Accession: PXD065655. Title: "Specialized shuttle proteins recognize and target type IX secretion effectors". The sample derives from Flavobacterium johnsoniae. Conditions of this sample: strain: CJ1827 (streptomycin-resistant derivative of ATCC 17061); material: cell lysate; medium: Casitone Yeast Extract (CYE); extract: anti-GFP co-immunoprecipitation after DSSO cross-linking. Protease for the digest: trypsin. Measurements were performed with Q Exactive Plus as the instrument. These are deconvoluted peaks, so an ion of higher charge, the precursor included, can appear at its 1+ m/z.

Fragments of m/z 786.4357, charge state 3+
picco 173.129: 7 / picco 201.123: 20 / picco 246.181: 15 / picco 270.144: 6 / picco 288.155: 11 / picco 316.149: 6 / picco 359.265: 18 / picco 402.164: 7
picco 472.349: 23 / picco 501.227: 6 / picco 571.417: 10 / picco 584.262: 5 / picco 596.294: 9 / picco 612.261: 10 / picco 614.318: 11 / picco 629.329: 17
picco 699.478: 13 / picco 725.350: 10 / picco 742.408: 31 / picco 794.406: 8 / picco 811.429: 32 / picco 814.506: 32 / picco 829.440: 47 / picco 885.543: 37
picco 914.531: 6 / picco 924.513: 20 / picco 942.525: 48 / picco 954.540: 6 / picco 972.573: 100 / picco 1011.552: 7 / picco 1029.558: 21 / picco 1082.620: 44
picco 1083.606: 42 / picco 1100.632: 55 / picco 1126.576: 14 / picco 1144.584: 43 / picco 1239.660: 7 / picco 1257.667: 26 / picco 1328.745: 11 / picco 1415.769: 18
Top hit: KVGNTELSISN[Deamidated]LQSADQVLLVK (99%)
Modifications: deamidation on N11; Chemical formula: C102H177N27O36; Matched intensity: 92%; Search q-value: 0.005; Protein: T9SS sorting signal type C domain-containing protein (SAMN05444388_1341, A0A1M5WDX0); Protein positions: 425-446; Observed mass: 2356.285 Da; Order taken from the database: K1-E6, V21-K22
Labelled peaks:
mz,ion
246.181,y2 +VK
359.265,y3 +L
472.349,y4 +L
571.417,y5 +V
699.478,y6 +Q
814.506,y7 +D
885.543,y8 +A
972.573,y9 +S
1100.632,y10 +Q
1328.745,y12 +N[Deamidated]L
1415.769,y13 +S
629.329,b6
742.408,b7 +L
829.440,b8 +S
942.525,b9 +I
1029.558,b10 +S
1144.584,b11 +N[Deamidated]
1257.667,b12 +L
1082.620,y10-18
1083.606,y10-17
811.429,b8-18
924.513,b9-18
1011.552,b10-18
1126.576,b11-18
1239.660,b12-18
914.531,a9
173.129,internal-LS-28
201.123,internal-LS
270.144,internal-SIS-18
288.155,internal-SIS
316.149,internal-ISN[Deamidated]
402.164,internal-GNTE